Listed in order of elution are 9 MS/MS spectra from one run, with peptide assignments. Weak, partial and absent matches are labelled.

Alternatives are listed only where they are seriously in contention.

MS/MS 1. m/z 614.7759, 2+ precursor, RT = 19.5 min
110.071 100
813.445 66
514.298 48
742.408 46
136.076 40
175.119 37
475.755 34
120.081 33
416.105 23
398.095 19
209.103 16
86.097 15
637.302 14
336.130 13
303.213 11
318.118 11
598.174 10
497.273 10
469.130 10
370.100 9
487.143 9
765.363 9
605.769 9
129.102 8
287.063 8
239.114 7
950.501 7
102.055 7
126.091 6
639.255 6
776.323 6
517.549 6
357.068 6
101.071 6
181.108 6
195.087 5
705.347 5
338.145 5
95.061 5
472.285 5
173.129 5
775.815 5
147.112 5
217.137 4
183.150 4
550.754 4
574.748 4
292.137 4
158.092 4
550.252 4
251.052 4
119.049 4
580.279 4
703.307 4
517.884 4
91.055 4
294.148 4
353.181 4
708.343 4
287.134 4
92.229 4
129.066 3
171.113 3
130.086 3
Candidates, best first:
  EC[+45.9877]HAEVPLER 90%
Protein's organism: Drosophila melanogaster
Peak assignments:
* 175.119 = y1 +R
* 514.298 = y4 +PLE
* 742.408 = y6 +EV
* 813.445 = y7 +A
* 950.501 = y8 +H
* 475.755 = y8^2
* 550.252 = y9^2 +C[+45.9877]
* 416.105 = b3 +EC[+45.9877]H
* 487.143 = b4 +A
* 158.092 = y1-NH3
* 287.134 = y2-NH3
* 497.273 = y4-NH3
* 398.095 = b3-H2O
* 469.130 = b4-H2O
* 598.174 = b5-H2O
* 102.055 = a1
* 251.052 = a2
* 605.769 = parent-H2O^2
* 181.108 = int HA-CO
* 209.103 = int HA
* 287.063 = int C[+45.9877]H
* 338.145 = int HAE
* 86.097 = immonium L/I
* 110.071 = immonium H
* 550.754 = y9^2+i

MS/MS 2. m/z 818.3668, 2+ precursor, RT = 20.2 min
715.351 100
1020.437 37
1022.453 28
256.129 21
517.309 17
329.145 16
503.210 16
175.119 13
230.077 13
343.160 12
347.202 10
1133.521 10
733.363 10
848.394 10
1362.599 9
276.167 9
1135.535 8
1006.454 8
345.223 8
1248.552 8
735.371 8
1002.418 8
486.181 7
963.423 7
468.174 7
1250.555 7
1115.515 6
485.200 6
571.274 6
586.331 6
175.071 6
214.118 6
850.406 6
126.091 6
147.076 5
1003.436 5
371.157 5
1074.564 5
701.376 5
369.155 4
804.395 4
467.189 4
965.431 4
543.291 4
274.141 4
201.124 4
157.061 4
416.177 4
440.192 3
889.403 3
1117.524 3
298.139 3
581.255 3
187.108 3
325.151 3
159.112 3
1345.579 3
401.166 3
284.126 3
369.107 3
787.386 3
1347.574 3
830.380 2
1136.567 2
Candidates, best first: unassigned

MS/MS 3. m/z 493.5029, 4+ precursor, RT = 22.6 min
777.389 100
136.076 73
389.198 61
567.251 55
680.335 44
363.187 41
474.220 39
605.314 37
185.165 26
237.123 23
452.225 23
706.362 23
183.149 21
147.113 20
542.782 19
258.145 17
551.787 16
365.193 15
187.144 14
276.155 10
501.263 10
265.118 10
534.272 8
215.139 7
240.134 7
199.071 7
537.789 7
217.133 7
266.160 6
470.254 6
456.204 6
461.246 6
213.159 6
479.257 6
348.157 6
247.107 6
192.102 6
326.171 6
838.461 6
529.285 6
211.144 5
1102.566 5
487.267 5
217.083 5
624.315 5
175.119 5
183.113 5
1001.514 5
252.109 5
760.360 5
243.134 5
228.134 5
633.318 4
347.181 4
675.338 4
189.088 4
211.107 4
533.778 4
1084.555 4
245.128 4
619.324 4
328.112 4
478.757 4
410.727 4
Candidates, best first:
  LNHKPFTYTYTIESEK 99%
Elemental formula: C91H135N21O28 | Calculated mass: 1969.9785 Da | Protein's organism: Drosophila melanogaster | Residues the ladder does not order: L1-N2, K4-T7, I12-E13
Peak assignments:
* 147.113 = y1 +K
* 276.155 = y2 +E
* 363.187 = y3 +S
* 605.314 = y5 +IE
* 706.362 = y6 +T
* 228.134 = b2 +LN
* 365.193 = b3 +H
* 838.461 = b7
* 1001.514 = b8 +Y
* 501.263 = b8^2
* 1102.566 = b9 +T
* 551.787 = b9^2
* 633.318 = b10^2 +Y
* 258.145 = y2-H2O
* 474.220 = y4-H2O
* 211.107 = b2-NH3
* 347.181 = b3-H2O
* 410.727 = b7-H2O^2
* 1084.555 = b9-H2O
* 542.782 = b9-H2O^2
* 624.315 = b10-H2O^2
* 187.144 = int TI-CO
* 189.088 = int ES-CO
* 199.071 = int ES-H2O
* 215.139 = int TI
* 217.083 = int ES
* 217.133 = int PF-CO
* 237.123 = int TY-CO
* 243.134 = int IE
* 245.128 = int PF
* 247.107 = int TY-H2O
* 252.109 = int NH
* 265.118 = int TY
* 266.160 = int HK
* 136.076 = immonium Y

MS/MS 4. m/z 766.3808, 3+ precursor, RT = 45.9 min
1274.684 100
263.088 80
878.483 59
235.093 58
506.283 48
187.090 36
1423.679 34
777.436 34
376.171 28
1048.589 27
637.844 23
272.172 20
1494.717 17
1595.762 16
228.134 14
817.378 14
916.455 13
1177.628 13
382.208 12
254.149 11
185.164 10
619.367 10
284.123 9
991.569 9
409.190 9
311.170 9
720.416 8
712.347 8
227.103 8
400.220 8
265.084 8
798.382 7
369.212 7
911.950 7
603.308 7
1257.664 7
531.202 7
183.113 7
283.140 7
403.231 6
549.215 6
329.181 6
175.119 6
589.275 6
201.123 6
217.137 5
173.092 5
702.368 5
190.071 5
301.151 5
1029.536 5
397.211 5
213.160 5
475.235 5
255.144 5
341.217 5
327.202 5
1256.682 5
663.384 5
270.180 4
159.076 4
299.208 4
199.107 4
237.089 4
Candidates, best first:
  MMIVGAVTAC[+45.9877]PEGITGTLPHPR 90%
Protein's organism: Drosophila melanogaster
Peak assignments:
* 175.119 = y1 +R
* 272.172 = y2 +P
* 506.283 = y4 +PH
* 619.367 = y5 +L
* 720.416 = y6 +T
* 777.436 = y7 +G
* 878.483 = y8 +T
* 991.569 = y9 +I
* 1048.589 = y10 +G
* 1177.628 = y11 +E
* 1274.684 = y12 +P
* 637.844 = y12^2
* 1423.679 = y13 +C[+45.9877]
* 712.347 = y13^2
* 1494.717 = y14 +A
* 1595.762 = y15 +T
* 798.382 = y15^2
* 911.950 = y18^2 +GAV
* 263.088 = b2 +MM
* 376.171 = b3 +I
* 475.235 = b4 +V
* 702.368 = b7 +GAV
* 255.144 = y2-NH3
* 1256.682 = y12-H2O
* 1257.664 = y12-NH3
* 235.093 = a2
* 159.076 = int TG
* 173.092 = int TA
* 183.113 = int VT-H2O
* 185.164 = int IV-CO
* 199.107 = int PE-CO
* 201.123 = int VT
* 213.160 = int IV
* 227.103 = int PE
* 228.134 = int VGA
* 270.180 = int IVG
* 284.123 = int PEG
* 327.202 = int VGAV
* 329.181 = int GAVT
* 341.217 = int IVGA
* 369.212 = int GTLP
* 397.211 = int PEGI

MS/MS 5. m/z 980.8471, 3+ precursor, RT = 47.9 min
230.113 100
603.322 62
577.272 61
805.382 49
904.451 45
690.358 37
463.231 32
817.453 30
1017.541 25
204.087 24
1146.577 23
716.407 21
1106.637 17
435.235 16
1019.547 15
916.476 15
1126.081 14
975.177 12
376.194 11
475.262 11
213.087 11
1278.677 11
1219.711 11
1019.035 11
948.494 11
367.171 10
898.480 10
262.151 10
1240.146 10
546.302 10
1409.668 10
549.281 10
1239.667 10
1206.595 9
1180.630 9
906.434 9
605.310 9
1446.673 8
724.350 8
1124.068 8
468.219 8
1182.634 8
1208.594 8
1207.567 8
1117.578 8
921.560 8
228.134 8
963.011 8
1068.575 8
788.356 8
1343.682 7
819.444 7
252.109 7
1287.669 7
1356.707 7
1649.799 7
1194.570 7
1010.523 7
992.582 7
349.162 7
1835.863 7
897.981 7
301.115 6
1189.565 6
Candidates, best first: unassigned

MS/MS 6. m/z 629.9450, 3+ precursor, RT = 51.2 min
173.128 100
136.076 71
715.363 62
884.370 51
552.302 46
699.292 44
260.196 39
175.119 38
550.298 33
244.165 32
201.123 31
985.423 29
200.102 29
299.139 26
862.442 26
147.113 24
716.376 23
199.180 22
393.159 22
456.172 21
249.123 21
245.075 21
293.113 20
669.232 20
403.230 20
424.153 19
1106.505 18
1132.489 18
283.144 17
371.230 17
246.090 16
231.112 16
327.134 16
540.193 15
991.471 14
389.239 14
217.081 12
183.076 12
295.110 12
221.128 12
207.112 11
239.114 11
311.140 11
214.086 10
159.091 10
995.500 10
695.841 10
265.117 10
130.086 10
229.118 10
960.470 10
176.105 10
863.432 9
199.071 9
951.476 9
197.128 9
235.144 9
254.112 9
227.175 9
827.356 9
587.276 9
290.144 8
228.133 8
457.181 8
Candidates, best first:
  MNFM[Oxidation]EIDEFYYELK 99%
Elemental formula: C87H122N16O27S2 | Calculated mass: 1886.8107 Da | Protein's organism: Drosophila melanogaster | Residues the ladder does not order: M1-N2, E8-F9
Peak assignments:
* 147.113 = y1 +K
* 260.196 = y2 +L
* 389.239 = y3 +E
* 552.302 = y4 +Y
* 715.363 = y5 +Y
* 991.471 = y7 +EF
* 1106.505 = y8 +D
* 246.090 = b2 +MN
* 393.159 = b3 +F
* 540.193 = b4 +M[Oxidation]
* 669.232 = b5 +E
* 130.086 = y1-NH3
* 371.230 = y3-H2O
* 424.153 = int FM[Oxidation]E
* 456.172 = int YYE
* 136.076 = immonium Y

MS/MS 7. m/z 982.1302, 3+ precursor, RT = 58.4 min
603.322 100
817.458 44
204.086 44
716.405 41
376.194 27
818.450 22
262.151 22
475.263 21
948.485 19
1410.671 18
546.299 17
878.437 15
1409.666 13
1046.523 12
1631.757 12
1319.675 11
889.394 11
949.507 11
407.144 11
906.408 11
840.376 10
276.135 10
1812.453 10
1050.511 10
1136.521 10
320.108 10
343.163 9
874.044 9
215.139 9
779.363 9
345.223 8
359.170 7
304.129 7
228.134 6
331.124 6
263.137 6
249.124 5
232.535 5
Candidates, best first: no peptide assigned

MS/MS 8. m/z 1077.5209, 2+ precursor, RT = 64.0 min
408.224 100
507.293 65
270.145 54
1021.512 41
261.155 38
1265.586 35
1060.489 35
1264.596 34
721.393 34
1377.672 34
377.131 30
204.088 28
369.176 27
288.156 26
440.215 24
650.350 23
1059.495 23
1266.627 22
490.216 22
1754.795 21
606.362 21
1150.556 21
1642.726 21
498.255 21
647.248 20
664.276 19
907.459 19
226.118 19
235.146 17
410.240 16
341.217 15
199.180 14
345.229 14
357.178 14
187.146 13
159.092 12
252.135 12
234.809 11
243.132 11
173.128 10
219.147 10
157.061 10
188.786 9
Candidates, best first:
  SSILNC[+45.9877]LLNENWDVVFNK 90%
Protein's organism: Drosophila melanogaster
Peak assignments:
* 261.155 = y2 +NK
* 408.224 = y3 +F
* 507.293 = y4 +V
* 606.362 = y5 +V
* 721.393 = y6 +D
* 907.459 = y7 +W
* 1021.512 = y8 +N
* 1150.556 = y9 +E
* 1264.596 = y10 +N
* 1377.672 = y11 +L
* 288.156 = b3 +SSI
* 664.276 = b6 +LNC[+45.9877]
* 157.061 = b2-H2O
* 270.145 = b3-H2O
* 498.255 = b5-NH3
* 647.248 = b6-NH3
* 341.217 = int ILN
* 357.178 = int LNE
* 377.131 = int LNC[+45.9877]
* 490.216 = int ILNC[+45.9877]
* 159.092 = immonium W

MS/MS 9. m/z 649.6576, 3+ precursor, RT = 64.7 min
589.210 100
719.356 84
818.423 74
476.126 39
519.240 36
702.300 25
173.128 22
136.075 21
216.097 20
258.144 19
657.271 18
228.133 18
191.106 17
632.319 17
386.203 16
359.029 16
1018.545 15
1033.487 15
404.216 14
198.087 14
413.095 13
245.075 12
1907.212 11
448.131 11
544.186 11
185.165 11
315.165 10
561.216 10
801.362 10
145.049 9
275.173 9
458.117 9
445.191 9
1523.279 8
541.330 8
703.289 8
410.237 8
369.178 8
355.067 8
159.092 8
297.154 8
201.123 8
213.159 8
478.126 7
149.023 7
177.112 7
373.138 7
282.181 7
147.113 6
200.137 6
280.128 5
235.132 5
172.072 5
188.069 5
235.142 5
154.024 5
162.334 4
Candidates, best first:
  [-17.0265]-QC[+45.9877]TNLIVQSIVSIDEQK 90%
Protein's organism: Drosophila melanogaster
Peak assignments:
* 147.113 = y1 +K
* 275.173 = y2 +Q
* 404.216 = y3 +E
* 519.240 = y4 +D
* 632.319 = y5 +I
* 719.356 = y6 +S
* 818.423 = y7 +V
* 1018.545 = y9 +SI
* 476.126 = b4
* 589.210 = b5 +L
* 702.300 = b6 +I
* 801.362 = b7 +V
* 258.144 = y2-NH3
* 386.203 = y3-H2O
* 458.117 = b4-H2O
* 448.131 = a4
* 561.216 = a5
* 173.128 = int SI-CO
* 185.165 = int IV-CO
* 198.087 = int TN-H2O
* 200.137 = int NL-CO
* 201.123 = int SI
* 213.159 = int IV
* 216.097 = int TN
* 228.133 = int NL
* 245.075 = int DE
* 297.154 = int VQS-H2O
* 315.165 = int VQS
* 373.138 = int DEQ
* 445.191 = int SIDE

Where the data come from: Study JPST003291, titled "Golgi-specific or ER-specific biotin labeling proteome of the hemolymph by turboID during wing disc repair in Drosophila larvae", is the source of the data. Sample species: Drosophila melanogaster. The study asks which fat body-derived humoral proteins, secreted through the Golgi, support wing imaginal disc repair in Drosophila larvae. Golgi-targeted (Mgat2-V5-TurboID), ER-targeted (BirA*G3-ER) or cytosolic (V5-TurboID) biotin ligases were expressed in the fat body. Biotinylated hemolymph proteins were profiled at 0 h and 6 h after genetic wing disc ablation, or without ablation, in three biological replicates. Digestion enzyme: trypsin. Recorded with HCD fragmentation (instrument: Q Exactive).